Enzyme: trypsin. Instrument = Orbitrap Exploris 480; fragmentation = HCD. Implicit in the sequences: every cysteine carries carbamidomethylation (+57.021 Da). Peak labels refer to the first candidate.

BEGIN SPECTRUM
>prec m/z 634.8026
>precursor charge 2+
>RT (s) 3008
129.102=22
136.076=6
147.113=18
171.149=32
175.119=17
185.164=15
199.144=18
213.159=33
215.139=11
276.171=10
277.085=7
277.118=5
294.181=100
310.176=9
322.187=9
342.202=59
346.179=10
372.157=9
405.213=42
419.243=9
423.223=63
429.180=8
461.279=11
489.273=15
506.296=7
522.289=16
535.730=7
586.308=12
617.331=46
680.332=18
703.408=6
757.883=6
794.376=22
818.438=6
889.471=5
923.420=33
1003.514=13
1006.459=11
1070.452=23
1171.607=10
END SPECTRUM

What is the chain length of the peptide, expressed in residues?
It contains 11 residues.

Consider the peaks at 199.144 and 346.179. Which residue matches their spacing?
The gap comes to 147.035. The residue that fits is methionine (M) with oxidation, residue mass 147.035.

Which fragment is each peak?
175.119 [y1]; 322.187 [y2]; 680.332 [y6]; 794.376 [y7]; 923.420 [y8]; 1070.452 [y9]; 535.730 [y9(2+)]; 199.144 [b2]; 346.179 [b3]; 1006.459 [y9-CH4SO]; 171.149 [a2]

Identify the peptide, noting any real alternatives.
{"VVM(ox)ENGTAEFR": "secure"}
Probably co-isolated: EIM(ox)GATNPANADEGTIRK/3 at m/z 635.31, with 147.113 [y1]; 703.408 [y6]; 818.438 [y7]; 889.471 [y8]; 1003.514 [y9]; 1171.607 [y11]